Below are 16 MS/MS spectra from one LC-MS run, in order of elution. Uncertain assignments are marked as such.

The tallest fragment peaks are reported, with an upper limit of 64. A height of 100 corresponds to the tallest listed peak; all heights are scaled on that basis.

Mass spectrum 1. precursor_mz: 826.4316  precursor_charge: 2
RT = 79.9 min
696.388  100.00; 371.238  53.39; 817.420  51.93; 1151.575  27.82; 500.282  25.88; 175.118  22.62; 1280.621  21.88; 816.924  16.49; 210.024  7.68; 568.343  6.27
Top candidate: GSDVHSLGRIEEPVR at M+1
Assignment confidence: 90%
Monoisotopic mass: 1649.8485 Da
Share of listed intensity explained: 96%
Observed mass: 1650.849 Da (M+1 peak)
Peak annotations: 175.118 y1; 371.238 y3; 500.282 y4; 696.388 y12^2+; 1151.575 b11; 1280.621 b12; 816.924 parent-H2O^2+; 817.420 parent-NH3^2+

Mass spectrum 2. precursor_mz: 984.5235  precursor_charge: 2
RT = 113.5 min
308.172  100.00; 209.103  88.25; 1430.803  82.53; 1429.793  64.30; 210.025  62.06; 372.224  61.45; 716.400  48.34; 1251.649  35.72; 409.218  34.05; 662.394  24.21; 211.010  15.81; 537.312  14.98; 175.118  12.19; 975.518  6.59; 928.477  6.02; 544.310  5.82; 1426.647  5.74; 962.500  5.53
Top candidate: LLTAYYTGRPDATVAAQR at M+1
Assignment confidence: 60%
Runners-up: anything else [40%]
Observed mass: 1967.032 Da (M+1 peak)
Peak annotations: 175.118 y1; 544.310 y5; 716.400 y7; 928.477 y9

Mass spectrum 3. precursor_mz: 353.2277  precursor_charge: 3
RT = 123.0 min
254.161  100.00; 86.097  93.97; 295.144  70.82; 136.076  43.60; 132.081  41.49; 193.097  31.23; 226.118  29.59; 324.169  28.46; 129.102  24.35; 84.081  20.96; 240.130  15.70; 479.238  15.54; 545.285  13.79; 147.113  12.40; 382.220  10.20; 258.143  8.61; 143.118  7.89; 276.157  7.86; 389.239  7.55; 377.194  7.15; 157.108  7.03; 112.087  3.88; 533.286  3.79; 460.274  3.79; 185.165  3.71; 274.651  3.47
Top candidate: IKLELAIEK at M+1
Assignment confidence: 90%
Monoisotopic mass: 1055.6590 Da
Share of listed intensity explained: 29%
Observed mass: 1056.661 Da (M+1 peak)
Peak annotations: 147.113 y1; 276.157 y2; 389.239 y3; 460.274 y4; 129.102 y1-H2O; 258.143 y2-H2O; 84.081 immonium K-NH3; 86.097 immonium L/I

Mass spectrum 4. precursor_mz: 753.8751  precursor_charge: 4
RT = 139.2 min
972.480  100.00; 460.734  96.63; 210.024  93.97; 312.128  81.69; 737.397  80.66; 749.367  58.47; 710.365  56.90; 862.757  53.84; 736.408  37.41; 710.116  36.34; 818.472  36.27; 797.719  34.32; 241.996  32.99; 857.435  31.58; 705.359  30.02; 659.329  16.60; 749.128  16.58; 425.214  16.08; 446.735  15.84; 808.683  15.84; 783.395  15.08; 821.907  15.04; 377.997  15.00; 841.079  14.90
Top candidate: SSHLTSIGHFTEAGTDETAHLSLDDLKK at M+2
Assignment confidence: 90%
Monoisotopic mass: 3009.4680 Da
Share of listed intensity explained: 46%
Observed mass: 3011.471 Da (M+2 peak)
Peak annotations: 818.472 y7; 821.907 y15^2+; 857.435 y16^2+; 972.480 y18^2+; 862.757 y24^3+; 312.128 b3; 425.214 b4; 783.395 b8; 460.734 b9^2+; 749.128 parent-NH3^4+

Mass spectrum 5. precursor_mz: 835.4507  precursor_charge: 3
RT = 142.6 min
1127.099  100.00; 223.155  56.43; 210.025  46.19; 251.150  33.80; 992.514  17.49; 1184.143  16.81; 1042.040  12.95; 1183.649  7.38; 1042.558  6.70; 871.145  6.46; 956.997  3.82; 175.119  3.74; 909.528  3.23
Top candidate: HIGLVAASQLLNRPAGQSDEASLR at M+1
Assignment confidence: 90%
Monoisotopic mass: 2502.3303 Da
Share of listed intensity explained: 80%
Observed mass: 2503.330 Da (M+1 peak)
Peak annotations: 175.119 y1; 956.997 y18^2+; 992.514 y19^2+; 1042.040 y20^2+; 1127.099 y22^2+; 1183.649 y23^2+; 251.150 b2; 223.155 a2; 1184.143 y23^2+ M+1

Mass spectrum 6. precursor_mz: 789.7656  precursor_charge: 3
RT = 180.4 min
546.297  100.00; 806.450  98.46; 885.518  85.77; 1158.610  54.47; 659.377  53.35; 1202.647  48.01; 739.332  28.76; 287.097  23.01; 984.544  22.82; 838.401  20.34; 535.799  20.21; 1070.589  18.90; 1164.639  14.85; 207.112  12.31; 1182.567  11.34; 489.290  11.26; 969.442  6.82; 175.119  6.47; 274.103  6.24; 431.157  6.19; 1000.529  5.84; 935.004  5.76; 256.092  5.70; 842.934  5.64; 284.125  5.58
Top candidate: GKAPAALQGLEQPDAIFIGGGVTR at M+1
Assignment confidence: 55%
Runners-up: anything else [45%]
Observed mass: 2366.275 Da (M+1 peak)
Peak annotations: 175.119 y1; 546.297 y6; 659.377 y7; 806.450 y8; 1202.647 y12; 1164.639 b12; 284.125 PDA internal

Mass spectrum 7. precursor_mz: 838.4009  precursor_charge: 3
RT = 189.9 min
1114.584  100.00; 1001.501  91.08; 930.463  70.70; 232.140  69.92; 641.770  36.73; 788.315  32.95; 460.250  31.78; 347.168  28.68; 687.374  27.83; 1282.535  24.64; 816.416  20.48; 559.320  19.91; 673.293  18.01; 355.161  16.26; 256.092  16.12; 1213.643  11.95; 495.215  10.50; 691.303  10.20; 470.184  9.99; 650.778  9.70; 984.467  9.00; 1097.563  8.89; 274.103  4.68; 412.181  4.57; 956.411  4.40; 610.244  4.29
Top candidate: N(+0.98)GTVNWDPADQTVLANEQVIDGR
Assignment confidence: 98%
Monoisotopic mass: 2512.1830 Da
Share of listed intensity explained: 90%
Observed mass: 2512.181 Da
Peak annotations: 232.140 y2; 347.168 y3; 460.250 y4; 559.320 y5; 687.374 y6; 816.416 y7; 930.463 y8; 1001.501 y9; 1114.584 y10; 1213.643 y11; 274.103 b3; 673.293 b6; 788.315 b7; 956.411 b9; 984.467 y9-NH3; 1097.563 y10-NH3; 256.092 b3-H2O; 355.161 b4-H2O; 470.184 b5-NH3; 1282.535 b12-H2O; 412.181 PADQ internal

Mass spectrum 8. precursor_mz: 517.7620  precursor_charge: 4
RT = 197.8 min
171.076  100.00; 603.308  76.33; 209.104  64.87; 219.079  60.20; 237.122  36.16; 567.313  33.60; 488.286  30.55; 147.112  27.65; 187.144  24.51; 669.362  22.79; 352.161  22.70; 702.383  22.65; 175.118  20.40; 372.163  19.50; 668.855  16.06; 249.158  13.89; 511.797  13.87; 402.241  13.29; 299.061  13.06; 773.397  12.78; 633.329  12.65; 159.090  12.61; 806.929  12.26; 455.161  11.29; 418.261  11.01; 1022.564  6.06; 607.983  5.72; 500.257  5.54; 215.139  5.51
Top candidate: DMAHYIADQSFEKLTGIK at M+1
Assignment confidence: 90%
Monoisotopic mass: 2066.0143 Da
Share of listed intensity explained: 34%
Observed mass: 2067.019 Da (M+1 peak)
Peak annotations: 147.112 y1; 418.261 y4; 1022.564 y9; 511.797 y9^2+; 633.329 y11^2+; 668.855 y12^2+; 806.929 y14^2+; 455.161 b4; 567.313 y10-NH3^2+; 219.079 a2; 372.163 AHY internal; 669.362 y12^2+ M+1

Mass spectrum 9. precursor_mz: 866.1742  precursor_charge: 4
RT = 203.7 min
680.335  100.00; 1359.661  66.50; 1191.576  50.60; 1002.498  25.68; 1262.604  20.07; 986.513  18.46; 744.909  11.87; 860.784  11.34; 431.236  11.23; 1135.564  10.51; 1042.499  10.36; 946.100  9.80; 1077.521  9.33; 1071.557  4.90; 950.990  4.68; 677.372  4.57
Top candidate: QQGTVKWFNDEKGYGFITPAGGGDDLFVHFK at M+3
Assignment confidence: 25%
Runners-up: QQGTVKWFN(+0.98)DEKGYGFITPAGGGDDLFVHFK at M+2 [20%]; Q(+0.98)QGTVKWFNDEKGYGFITPAGGGDDLFVHFK at M+2 [10%]; QQ(+0.98)GTVKWFNDEKGYGFITPAGGGDDLFVHFK at M+2 [5%]; anything else [40%]
Observed mass: 3460.668 Da (M+3 peak)
Peak annotations for the first candidate: 431.236 y3; 677.372 y5; 1077.521 y9; 1191.576 y11; 1262.604 y12; 1359.661 y13; 680.335 y13^2+; 1002.498 y8-H2O

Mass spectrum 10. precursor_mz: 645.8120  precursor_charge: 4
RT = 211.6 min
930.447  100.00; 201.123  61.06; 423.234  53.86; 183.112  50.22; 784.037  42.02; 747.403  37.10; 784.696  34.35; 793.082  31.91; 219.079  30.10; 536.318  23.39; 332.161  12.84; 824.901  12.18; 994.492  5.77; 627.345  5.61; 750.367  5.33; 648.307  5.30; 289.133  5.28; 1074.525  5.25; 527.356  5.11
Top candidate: EVTTC(+57.02)KPDYYRWEQWLFTR at M+2
Assignment confidence: 90%
Monoisotopic mass: 2577.2111 Da
Share of listed intensity explained: 56%
Observed mass: 2579.219 Da (M+2 peak)
Peak annotations: 423.234 y3; 536.318 y4; 930.447 y13^2+; 994.492 y14^2+; 750.367 y16^3+; 784.037 y17^3+; 201.123 a2; 289.133 C(+57.02)K internal

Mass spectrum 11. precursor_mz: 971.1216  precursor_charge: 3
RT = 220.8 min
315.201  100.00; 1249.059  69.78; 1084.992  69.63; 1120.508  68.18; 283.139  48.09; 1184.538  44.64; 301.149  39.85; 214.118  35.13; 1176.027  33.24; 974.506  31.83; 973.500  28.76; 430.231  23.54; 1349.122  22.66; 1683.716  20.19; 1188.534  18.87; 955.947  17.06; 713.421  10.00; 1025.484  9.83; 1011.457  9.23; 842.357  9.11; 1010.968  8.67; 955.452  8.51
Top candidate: VNSLEQAMQLINDHEYGNGTC(+57.02)IFTR at M+1
Assignment confidence: 90%
Monoisotopic mass: 2909.3436 Da
Share of listed intensity explained: 72%
Observed mass: 2910.343 Da (M+1 peak)
Peak annotations: 1025.484 y9; 1188.534 y10; 1683.716 y14; 842.357 y14^2+; 955.452 y16^2+; 1084.992 y18^2+; 1120.508 y19^2+; 1184.538 y20^2+; 1249.059 y21^2+; 1349.122 y23^2+; 214.118 b2; 301.149 b3; 1010.968 y17-NH3^2+; 1176.027 y20-NH3^2+; 283.139 b3-H2O; 955.947 y16^2+ M+1

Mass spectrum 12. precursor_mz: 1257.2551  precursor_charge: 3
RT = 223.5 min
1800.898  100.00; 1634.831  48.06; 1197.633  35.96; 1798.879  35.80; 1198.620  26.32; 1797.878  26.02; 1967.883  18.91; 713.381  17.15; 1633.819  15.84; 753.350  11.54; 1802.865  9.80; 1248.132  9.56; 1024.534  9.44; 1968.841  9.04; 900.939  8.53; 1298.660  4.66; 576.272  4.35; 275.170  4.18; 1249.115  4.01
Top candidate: KGYAFADPSADYATFSAGFPFEETPDQQAAIEAVR at M+2
Assignment confidence: 60%
Runners-up: anything else [40%]
Observed mass: 3768.743 Da (M+2 peak)
Peak annotations: 1197.633 y11; 1298.660 y12; 1800.898 y16; 900.939 y16^2+; 753.350 b7; 1967.883 b19

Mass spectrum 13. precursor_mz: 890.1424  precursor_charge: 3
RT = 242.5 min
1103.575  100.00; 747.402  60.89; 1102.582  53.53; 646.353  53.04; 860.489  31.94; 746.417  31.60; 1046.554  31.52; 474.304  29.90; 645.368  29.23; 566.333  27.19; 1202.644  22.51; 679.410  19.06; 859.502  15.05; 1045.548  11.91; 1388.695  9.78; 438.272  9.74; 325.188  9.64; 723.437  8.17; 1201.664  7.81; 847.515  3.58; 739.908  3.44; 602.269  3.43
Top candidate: AGIPAGVLSVVTGSAGEVGGELTGN(+0.98)SLVR
Assignment confidence: 85%
Runners-up: anything else [15%]
Monoisotopic mass: 2667.4079 Da
Share of listed intensity explained: 71%
Observed mass: 2667.405 Da
Peak annotations: 474.304 y4; 646.353 y6; 747.402 y7; 860.489 y8; 1046.554 y10; 1103.575 y11; 1202.644 y12; 1388.695 y14; 566.333 b7; 679.410 b8; 847.515 b10-H2O; 325.188 PAGV internal; 438.272 PAGVL internal

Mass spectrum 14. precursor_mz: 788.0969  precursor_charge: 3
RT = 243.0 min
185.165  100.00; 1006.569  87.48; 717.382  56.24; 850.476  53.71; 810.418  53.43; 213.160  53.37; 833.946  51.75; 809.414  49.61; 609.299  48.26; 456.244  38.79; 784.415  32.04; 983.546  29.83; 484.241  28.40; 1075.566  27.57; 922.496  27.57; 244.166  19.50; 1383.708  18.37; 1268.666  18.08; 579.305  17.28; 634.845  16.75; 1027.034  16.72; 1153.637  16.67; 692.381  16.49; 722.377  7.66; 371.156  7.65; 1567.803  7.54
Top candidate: VLPSEGIVALDN(+0.98)GIYKIWFAR
Assignment confidence: 98%
Monoisotopic mass: 2361.2733 Da
Share of listed intensity explained: 57%
Observed mass: 2361.269 Da
Peak annotations: 579.305 y4; 692.381 y5; 983.546 y7; 1153.637 y9; 1268.666 y10; 634.845 y10^2+; 1383.708 y11; 1567.803 y13; 784.415 y13^2+; 833.946 y14^2+; 1027.034 y18^2+; 1075.566 y19^2+; 717.382 y19^3+; 213.160 b2; 185.165 a2; 371.156 PSEG internal; 484.241 PSEGI internal

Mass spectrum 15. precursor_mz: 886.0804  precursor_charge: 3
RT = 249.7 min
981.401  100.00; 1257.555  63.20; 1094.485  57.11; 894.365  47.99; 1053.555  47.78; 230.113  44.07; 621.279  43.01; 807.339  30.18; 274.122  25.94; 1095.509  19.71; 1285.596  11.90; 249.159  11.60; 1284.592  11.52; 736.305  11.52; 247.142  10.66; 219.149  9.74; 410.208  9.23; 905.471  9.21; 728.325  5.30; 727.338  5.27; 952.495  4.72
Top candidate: VFYFLNGGEEQIYLSSADWMER at M+2
Assignment confidence: 85%
Runners-up: anything else [15%]
Monoisotopic mass: 2653.2159 Da
Share of listed intensity explained: 70%
Observed mass: 2655.219 Da (M+2 peak)
Peak annotations: 621.279 y4; 736.305 y5; 807.339 y6; 894.365 y7; 981.401 y8; 1094.485 y9; 1257.555 y10; 247.142 b2; 410.208 b3; 1284.592 b11; 219.149 a2; 1285.596 b11 M+1

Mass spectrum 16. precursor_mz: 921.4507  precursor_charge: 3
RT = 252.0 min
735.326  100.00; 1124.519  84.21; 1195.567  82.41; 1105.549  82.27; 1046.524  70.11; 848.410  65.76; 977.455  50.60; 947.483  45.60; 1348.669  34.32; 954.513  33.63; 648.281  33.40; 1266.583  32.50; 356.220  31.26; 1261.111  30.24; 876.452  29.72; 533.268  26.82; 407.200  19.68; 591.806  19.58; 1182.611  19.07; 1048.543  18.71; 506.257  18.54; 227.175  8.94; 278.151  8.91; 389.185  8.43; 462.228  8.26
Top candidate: GDPFINESHVVAFGWGTAEQLVEMK at M+1
Assignment confidence: 90%
Monoisotopic mass: 2760.3218 Da
Share of listed intensity explained: 43%
Observed mass: 2761.330 Da (M+1 peak)
Peak annotations: 278.151 y2; 407.200 y3; 506.257 y4; 876.452 y7; 947.483 y8; 1048.543 y9; 1105.549 y10; 1348.669 y12; 1195.567 b11; 389.185 y3-H2O; 848.410 b16-H2O^2+

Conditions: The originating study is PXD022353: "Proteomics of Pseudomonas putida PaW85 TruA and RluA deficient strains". This one is from Pseudomonas putida KT2440. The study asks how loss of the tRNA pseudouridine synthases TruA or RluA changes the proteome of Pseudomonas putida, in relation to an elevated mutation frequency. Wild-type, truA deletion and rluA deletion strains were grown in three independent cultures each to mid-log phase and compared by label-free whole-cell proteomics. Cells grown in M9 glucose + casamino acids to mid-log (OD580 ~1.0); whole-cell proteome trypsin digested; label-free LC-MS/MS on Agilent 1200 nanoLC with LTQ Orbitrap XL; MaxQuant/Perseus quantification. Digestion enzyme: trypsin. Source instrument: LTQ Orbitrap XL.